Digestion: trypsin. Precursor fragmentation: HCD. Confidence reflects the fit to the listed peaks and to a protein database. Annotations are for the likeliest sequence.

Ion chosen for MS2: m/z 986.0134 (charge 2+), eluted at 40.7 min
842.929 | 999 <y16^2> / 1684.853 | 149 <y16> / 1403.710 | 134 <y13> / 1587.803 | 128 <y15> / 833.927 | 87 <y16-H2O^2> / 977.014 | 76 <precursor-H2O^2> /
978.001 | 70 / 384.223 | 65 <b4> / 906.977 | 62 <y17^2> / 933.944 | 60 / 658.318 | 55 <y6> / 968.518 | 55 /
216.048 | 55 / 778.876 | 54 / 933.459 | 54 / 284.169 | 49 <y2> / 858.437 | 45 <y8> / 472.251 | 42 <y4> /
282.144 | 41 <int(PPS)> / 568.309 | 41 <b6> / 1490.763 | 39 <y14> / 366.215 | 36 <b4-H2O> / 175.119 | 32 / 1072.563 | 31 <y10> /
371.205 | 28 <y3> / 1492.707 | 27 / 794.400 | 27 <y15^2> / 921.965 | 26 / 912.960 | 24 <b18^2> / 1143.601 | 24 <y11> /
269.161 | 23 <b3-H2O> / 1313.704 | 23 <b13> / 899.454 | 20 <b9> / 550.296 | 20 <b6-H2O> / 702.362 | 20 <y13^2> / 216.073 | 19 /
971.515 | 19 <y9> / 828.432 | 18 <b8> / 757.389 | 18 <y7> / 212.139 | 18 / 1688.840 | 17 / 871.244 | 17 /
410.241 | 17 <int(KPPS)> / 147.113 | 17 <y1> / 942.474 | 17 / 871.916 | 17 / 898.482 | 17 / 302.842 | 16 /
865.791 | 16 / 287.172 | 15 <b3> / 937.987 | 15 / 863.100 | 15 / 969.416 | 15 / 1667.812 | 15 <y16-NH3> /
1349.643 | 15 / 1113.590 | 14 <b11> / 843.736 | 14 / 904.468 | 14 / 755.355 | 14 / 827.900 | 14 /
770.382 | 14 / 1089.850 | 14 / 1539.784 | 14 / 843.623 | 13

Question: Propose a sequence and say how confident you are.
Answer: GTKPPSPYATITVGETSHK, high, 99%

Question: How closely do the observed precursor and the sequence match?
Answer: Against the calculated m/z of 986.0127, the error is +0.7 ppm.

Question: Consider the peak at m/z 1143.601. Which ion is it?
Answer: The signal at m/z 1143.601 is annotated y11: the last 11 residues (ATITVGETSHK), charge 1+.

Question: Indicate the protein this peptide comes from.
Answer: Extended synaptotagmin-1 (Esyt1, Q3U7R1), residues 802 to 820.